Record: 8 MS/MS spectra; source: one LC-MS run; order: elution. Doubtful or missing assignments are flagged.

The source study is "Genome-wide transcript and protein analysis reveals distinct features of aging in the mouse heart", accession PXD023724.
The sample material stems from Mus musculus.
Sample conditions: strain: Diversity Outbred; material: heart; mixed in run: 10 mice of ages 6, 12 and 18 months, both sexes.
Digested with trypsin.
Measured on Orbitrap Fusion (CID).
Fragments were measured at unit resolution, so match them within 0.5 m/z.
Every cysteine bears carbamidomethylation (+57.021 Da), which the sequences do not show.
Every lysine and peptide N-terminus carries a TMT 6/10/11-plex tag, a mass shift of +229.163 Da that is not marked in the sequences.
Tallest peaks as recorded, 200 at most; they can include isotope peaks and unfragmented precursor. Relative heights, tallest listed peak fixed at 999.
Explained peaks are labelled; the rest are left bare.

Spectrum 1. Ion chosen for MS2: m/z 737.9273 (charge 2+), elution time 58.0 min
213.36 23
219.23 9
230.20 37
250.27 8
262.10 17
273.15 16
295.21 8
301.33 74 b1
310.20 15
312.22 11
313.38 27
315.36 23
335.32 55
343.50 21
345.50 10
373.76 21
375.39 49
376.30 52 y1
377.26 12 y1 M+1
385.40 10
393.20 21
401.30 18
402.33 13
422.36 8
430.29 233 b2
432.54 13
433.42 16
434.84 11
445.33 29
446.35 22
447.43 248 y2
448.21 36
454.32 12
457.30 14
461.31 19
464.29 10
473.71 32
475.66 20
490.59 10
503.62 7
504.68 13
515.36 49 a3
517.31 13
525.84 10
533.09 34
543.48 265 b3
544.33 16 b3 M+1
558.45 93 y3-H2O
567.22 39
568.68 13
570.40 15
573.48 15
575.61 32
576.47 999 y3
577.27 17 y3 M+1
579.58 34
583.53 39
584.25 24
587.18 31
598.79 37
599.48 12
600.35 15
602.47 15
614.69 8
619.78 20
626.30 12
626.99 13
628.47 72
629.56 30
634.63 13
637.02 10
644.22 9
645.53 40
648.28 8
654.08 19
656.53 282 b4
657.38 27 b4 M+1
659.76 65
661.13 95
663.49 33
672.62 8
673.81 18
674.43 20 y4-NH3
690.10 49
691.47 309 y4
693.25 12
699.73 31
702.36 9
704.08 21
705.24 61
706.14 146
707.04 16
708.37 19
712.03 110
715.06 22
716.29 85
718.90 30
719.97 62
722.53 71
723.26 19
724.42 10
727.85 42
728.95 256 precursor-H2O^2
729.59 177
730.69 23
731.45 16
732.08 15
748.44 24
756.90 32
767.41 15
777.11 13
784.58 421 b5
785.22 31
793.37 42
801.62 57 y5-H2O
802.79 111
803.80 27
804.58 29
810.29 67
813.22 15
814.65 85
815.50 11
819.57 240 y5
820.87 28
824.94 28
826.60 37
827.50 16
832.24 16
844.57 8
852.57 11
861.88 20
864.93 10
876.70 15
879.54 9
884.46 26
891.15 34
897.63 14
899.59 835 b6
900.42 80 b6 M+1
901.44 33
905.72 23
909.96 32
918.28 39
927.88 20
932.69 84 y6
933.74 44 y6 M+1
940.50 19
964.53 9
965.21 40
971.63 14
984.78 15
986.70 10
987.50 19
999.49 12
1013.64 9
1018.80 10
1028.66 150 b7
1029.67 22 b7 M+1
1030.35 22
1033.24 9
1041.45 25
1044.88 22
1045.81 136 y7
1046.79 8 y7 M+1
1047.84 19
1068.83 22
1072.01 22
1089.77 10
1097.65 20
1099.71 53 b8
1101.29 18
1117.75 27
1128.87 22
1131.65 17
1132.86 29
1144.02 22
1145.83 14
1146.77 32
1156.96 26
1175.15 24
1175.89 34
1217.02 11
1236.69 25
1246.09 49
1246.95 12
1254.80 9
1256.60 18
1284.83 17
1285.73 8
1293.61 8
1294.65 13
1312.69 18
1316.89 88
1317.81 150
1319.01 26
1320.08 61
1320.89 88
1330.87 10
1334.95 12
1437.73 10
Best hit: AELLQN[+0.9840]EAK
Reliability: 99%
Runners-up: none

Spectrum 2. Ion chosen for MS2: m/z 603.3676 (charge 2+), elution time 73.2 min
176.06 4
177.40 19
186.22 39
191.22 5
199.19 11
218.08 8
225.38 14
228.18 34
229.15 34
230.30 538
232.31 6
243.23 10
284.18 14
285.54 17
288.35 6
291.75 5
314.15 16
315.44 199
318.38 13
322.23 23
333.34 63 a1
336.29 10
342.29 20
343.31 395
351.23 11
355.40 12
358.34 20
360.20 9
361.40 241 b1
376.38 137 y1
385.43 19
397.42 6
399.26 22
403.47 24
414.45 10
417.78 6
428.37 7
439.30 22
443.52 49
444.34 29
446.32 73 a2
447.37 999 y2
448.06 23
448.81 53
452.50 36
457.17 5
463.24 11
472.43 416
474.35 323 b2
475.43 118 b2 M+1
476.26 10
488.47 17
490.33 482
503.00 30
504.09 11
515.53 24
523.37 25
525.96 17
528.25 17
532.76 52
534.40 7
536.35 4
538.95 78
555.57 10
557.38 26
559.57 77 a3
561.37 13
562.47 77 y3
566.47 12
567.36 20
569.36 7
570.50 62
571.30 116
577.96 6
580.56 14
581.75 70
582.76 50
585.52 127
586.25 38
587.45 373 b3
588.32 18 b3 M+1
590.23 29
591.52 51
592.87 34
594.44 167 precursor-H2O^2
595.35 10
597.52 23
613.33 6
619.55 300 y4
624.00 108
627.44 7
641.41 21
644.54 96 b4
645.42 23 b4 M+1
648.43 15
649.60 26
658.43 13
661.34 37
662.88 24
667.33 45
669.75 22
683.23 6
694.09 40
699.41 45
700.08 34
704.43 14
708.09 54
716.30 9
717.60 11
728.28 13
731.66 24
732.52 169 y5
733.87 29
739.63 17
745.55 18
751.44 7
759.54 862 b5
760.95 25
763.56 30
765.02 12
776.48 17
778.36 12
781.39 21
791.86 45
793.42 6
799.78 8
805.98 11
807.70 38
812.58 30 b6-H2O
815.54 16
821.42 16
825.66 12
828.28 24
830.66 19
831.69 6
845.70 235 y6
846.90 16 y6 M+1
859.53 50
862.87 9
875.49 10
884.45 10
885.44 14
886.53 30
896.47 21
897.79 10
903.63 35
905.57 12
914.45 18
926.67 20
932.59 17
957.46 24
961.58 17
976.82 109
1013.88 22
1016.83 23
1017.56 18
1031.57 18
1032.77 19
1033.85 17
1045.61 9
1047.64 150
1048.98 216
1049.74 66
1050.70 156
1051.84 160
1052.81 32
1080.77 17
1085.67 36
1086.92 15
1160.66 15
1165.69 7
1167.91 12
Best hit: MLLGDAK
Reliability: 98%
Runners-up: none

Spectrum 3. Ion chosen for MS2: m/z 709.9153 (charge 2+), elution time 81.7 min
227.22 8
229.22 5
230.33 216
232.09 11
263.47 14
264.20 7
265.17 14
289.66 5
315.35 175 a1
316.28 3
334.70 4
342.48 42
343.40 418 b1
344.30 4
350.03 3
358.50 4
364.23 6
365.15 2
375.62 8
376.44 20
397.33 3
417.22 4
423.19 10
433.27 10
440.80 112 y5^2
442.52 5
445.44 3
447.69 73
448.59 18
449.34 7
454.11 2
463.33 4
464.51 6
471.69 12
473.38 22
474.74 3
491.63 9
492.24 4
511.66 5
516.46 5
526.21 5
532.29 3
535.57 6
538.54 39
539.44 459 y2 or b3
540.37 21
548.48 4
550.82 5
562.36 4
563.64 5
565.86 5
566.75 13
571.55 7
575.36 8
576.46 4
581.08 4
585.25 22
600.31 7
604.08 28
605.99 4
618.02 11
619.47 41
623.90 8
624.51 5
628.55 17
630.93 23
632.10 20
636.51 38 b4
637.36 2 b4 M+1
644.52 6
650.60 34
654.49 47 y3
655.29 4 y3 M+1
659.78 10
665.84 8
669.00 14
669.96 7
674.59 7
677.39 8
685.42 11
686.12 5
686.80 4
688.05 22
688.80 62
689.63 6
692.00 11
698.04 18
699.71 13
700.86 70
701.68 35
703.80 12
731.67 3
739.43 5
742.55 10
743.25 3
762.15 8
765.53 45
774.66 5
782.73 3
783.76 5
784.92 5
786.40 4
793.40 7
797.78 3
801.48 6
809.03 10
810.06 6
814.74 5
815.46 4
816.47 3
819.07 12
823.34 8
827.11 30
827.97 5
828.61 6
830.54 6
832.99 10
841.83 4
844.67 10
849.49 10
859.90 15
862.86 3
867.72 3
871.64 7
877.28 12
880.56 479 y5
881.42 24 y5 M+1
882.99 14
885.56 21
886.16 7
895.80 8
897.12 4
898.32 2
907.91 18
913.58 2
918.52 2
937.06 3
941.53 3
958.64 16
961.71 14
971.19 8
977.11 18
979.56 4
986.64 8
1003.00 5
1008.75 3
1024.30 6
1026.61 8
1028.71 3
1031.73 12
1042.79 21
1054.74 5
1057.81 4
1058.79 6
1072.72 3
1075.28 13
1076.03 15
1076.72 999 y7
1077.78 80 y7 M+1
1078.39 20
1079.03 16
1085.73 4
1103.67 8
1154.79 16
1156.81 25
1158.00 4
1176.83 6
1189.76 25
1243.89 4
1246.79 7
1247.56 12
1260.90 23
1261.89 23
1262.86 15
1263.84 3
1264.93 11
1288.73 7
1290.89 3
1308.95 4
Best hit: IPVPEDKY
Reliability: 98%
Runners-up: none

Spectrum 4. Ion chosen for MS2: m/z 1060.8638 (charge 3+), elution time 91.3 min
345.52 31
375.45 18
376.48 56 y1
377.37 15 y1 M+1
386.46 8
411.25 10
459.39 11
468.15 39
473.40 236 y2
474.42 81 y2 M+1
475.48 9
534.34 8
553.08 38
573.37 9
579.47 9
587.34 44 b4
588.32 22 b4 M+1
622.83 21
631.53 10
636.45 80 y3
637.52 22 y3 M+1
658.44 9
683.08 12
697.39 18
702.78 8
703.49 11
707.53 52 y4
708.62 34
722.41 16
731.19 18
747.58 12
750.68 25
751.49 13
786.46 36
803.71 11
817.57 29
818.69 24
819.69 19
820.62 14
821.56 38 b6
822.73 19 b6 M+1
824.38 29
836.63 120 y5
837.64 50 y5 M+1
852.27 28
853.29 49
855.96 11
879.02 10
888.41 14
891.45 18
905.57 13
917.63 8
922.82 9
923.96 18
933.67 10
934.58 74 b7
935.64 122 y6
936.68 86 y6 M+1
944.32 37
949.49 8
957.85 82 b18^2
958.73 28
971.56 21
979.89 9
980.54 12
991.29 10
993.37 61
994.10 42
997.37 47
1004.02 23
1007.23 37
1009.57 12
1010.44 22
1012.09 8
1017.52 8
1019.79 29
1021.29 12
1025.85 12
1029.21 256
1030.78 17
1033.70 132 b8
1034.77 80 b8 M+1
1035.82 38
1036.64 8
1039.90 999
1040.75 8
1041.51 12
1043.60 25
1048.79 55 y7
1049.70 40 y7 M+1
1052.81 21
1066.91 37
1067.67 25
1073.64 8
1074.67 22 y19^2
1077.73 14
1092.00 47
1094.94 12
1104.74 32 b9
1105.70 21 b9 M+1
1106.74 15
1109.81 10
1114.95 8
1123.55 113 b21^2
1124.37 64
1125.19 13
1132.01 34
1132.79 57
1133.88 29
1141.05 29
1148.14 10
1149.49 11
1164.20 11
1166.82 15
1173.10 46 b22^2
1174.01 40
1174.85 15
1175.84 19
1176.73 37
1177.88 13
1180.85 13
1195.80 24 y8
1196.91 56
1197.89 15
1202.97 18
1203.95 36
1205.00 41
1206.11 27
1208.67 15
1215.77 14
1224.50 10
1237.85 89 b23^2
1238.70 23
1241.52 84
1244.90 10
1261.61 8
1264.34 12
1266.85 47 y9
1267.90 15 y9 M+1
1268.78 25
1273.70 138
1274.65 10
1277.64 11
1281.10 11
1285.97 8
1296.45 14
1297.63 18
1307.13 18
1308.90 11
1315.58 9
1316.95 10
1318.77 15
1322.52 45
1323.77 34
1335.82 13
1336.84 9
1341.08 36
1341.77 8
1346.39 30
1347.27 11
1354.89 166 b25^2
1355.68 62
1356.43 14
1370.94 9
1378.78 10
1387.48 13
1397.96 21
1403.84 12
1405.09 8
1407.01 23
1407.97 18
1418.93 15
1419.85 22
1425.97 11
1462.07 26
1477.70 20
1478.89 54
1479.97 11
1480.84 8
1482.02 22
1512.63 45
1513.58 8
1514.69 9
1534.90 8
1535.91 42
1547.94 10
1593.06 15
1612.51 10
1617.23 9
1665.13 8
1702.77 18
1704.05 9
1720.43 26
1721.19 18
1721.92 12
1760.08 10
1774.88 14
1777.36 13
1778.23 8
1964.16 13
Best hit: DGGQYALVAACAAGGQ[+0.9840]GHAM[+15.9949]IVEAYPK
Reliability: 85%
Runners-up: none of these (confidence 15%)

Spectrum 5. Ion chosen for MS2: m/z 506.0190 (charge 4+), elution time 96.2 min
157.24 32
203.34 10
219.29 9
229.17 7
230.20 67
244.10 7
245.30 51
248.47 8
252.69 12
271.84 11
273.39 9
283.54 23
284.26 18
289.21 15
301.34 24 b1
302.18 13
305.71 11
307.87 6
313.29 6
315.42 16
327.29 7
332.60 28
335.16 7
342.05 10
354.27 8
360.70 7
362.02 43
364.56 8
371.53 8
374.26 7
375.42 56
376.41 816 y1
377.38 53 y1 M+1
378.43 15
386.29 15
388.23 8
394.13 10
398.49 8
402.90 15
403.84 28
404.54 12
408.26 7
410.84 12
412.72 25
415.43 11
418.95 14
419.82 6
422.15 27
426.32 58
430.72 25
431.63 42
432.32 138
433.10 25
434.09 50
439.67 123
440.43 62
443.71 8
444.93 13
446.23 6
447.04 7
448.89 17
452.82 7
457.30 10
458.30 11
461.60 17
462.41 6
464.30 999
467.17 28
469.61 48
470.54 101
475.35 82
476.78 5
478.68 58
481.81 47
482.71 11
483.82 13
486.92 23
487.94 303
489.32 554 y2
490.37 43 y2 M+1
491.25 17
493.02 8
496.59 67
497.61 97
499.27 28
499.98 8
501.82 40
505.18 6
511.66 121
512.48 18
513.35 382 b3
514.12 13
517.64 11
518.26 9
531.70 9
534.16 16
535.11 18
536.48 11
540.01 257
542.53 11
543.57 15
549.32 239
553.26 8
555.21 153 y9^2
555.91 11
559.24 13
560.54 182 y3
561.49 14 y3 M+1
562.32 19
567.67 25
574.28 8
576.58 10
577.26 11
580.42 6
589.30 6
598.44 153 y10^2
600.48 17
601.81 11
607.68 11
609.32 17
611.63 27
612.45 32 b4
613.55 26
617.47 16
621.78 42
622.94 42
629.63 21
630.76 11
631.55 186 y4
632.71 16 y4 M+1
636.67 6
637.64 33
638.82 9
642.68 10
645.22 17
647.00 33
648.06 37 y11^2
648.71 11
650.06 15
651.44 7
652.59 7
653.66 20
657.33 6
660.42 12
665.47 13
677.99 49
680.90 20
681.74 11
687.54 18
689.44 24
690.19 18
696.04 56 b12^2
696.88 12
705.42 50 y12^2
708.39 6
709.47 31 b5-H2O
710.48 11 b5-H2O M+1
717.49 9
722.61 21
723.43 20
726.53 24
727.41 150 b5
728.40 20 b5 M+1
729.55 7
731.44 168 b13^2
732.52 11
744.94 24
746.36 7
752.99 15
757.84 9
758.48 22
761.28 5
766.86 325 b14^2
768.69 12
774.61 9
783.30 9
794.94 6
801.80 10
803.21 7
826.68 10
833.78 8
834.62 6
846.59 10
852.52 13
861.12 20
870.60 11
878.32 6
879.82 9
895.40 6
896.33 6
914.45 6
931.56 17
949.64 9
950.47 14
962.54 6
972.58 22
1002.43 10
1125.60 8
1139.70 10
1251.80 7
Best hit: APDVDVSVAGPDAALK, carrying a calcium ion in place of two protons (+37.947 Da) at an undetermined site
Reliability: 90%
Runners-up: none

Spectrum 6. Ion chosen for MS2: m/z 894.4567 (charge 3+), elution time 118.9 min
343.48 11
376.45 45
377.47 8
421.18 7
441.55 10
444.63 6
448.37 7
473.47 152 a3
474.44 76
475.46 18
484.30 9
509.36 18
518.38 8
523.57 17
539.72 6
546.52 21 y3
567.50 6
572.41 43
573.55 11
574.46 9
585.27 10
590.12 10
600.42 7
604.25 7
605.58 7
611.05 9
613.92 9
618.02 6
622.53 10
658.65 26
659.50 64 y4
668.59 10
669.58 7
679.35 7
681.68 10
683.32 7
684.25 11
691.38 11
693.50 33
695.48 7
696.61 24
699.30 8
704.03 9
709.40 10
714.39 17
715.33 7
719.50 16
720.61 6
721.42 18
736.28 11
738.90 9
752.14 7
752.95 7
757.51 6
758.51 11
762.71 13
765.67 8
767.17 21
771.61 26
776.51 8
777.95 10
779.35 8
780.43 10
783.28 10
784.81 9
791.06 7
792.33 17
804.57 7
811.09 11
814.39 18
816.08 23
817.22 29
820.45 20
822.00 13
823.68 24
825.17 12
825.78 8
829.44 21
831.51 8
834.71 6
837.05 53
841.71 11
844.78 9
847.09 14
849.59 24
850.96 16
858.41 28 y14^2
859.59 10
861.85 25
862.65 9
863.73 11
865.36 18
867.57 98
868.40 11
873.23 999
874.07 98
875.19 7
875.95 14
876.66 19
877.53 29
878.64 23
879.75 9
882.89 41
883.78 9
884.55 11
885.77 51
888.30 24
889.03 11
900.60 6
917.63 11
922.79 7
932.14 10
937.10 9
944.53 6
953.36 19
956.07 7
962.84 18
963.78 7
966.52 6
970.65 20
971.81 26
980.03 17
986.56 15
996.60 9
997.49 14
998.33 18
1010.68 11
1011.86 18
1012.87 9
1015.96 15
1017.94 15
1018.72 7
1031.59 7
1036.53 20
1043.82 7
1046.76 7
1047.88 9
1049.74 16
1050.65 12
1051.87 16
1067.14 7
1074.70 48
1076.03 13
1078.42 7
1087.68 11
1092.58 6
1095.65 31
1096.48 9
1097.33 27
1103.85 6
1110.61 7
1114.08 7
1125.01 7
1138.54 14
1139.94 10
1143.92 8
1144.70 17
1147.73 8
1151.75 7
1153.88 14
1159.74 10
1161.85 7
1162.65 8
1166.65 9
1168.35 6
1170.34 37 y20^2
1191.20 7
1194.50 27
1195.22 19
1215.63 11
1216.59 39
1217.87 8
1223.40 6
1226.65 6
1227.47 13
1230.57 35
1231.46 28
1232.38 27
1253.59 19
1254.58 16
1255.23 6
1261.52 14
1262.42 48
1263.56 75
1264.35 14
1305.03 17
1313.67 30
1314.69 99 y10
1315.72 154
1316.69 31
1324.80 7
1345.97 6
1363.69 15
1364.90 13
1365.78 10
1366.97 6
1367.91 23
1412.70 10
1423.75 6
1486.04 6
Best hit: LTGSYNTMVGNNEGSM[+15.9949]VLGLK with a sodium ion in place of a proton (+21.982 Da) (unlocalised)
Reliability: 40%
Runners-up: none of these (confidence 60%)

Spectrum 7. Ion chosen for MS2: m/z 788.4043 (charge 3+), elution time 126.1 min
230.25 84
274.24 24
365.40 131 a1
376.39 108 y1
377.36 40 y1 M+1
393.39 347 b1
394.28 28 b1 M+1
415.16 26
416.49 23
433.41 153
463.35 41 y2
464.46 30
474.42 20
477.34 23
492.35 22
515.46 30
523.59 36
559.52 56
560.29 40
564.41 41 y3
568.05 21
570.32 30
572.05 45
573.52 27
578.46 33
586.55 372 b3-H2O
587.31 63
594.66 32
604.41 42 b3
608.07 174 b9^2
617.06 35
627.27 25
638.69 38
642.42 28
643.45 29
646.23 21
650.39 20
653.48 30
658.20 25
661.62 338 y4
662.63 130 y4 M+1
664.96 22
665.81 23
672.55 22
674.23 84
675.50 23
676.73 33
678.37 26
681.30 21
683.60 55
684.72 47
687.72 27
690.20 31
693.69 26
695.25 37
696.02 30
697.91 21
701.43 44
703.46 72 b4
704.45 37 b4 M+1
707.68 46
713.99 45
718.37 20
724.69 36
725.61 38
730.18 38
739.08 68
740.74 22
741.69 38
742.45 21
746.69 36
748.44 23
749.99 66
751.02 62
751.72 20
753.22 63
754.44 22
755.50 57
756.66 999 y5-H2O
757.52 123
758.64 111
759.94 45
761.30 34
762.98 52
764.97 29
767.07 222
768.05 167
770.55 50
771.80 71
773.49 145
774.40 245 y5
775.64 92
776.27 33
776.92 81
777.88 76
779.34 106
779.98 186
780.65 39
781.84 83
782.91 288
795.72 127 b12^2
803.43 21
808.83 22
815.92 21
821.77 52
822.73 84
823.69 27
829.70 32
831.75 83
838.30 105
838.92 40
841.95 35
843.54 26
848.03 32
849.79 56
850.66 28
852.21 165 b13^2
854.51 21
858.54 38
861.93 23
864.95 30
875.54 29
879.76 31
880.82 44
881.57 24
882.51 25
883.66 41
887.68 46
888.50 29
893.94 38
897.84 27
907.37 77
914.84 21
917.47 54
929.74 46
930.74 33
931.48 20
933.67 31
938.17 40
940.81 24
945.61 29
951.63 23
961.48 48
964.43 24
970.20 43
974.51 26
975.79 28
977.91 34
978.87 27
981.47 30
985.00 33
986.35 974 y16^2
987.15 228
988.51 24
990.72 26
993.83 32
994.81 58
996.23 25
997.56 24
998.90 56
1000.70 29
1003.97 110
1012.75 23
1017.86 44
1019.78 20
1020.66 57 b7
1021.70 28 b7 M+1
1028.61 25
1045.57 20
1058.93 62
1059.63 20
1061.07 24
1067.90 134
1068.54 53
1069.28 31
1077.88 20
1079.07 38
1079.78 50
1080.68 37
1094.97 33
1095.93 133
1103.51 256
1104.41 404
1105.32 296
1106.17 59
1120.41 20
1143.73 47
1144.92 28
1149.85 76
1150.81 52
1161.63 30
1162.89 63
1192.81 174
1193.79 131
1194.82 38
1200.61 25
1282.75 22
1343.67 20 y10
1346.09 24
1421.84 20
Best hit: YPNVFGIGDCTNLPTSK plus a sodium ion in place of a proton (+21.982 Da), site not determined
Reliability: 90%
Runners-up: none

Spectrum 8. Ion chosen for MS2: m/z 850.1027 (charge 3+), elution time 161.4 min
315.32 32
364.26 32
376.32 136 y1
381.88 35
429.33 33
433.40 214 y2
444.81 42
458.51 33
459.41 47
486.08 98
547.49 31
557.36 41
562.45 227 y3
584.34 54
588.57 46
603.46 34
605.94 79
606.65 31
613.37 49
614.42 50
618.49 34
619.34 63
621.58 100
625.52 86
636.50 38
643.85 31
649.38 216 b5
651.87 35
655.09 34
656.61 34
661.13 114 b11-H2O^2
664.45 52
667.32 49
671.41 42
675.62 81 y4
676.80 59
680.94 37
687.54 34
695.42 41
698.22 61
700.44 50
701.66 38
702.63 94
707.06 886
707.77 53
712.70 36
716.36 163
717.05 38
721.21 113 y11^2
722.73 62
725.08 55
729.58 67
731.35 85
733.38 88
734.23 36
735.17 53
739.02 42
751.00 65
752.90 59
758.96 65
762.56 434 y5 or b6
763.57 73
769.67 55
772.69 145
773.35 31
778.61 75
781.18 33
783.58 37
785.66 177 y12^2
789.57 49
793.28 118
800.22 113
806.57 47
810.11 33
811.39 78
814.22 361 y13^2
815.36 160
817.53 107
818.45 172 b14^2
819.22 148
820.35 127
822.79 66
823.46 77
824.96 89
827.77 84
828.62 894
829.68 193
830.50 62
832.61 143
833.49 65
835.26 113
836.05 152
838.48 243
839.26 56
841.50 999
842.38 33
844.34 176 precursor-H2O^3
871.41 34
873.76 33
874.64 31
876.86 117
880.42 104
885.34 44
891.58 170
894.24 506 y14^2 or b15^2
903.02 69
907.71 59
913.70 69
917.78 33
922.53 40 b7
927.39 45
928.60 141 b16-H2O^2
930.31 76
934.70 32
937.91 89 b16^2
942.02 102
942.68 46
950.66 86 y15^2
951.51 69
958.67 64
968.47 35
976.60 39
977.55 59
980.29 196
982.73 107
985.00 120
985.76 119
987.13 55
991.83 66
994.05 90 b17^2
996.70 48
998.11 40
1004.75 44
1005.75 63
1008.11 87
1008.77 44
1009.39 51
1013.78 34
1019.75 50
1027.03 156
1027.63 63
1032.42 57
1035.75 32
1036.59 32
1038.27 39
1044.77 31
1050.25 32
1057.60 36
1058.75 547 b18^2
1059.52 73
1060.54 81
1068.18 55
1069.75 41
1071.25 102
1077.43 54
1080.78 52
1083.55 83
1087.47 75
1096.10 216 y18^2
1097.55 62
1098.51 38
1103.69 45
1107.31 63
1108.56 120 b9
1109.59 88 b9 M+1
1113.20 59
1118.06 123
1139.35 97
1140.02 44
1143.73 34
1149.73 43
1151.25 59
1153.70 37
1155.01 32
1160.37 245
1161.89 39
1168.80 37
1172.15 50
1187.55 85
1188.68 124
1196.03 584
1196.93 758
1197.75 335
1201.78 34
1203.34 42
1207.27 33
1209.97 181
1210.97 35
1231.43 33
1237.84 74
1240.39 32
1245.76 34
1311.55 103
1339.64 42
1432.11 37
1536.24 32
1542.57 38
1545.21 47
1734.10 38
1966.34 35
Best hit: GAGAYICGEETALIESIEGK plus a sodium ion in place of a proton (+21.982 Da), site not determined
Reliability: 90%
Runners-up: none